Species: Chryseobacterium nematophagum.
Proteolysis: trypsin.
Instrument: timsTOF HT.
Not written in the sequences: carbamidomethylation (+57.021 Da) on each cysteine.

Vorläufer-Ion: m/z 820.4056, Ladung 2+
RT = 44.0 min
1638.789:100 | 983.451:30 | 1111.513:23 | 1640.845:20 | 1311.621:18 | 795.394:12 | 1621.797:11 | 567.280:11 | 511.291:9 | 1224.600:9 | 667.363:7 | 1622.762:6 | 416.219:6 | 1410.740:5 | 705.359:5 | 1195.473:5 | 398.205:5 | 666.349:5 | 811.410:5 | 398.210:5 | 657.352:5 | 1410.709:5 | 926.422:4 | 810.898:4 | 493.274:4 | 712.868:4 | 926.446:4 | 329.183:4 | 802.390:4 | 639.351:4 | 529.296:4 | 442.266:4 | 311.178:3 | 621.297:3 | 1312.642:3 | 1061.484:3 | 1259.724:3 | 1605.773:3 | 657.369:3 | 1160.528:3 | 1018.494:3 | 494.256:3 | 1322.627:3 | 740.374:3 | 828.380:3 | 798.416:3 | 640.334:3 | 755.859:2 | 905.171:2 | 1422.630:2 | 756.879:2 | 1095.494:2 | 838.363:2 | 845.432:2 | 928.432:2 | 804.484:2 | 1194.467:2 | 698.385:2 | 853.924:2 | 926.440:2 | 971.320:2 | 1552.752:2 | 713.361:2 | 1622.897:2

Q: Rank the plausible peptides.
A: NTLSLQGMEVSMTTK
How sure: 0.99
Alternatives: -

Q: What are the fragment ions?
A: b3+ (329.183), y7++ (398.205), b4+ (416.219), int. LSLQ (442.266), b5-H2O+ (511.291), b5+ (529.296), y5+ (567.280), b6-H2O+ (639.351), b6-NH3+ (640.334), b6+ (657.352), y6+ (666.349), y13++ (712.868), y7+ (795.394), prec-H2O++ (811.410), b8-NH3+ (828.380), b8+ (845.432), y8+ (926.440), y9+ (983.451), y10+ (1111.513), y11+ (1224.600), y12+ (1311.621)

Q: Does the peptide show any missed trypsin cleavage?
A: No missed sites.

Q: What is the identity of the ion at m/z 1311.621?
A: The peak at m/z 1311.621 is y12+: the last 12 residues (SLQGMEVSMTTK), charge 1+.

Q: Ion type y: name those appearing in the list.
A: y5, y6, y7, y8, y9, y10, y11, y12 and y13.

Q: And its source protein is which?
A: DUF4292 domain-containing protein (D1631_06485, A0A3M7TG37), residues 65 to 79; the same sequence is also encoded elsewhere (other genes: 1).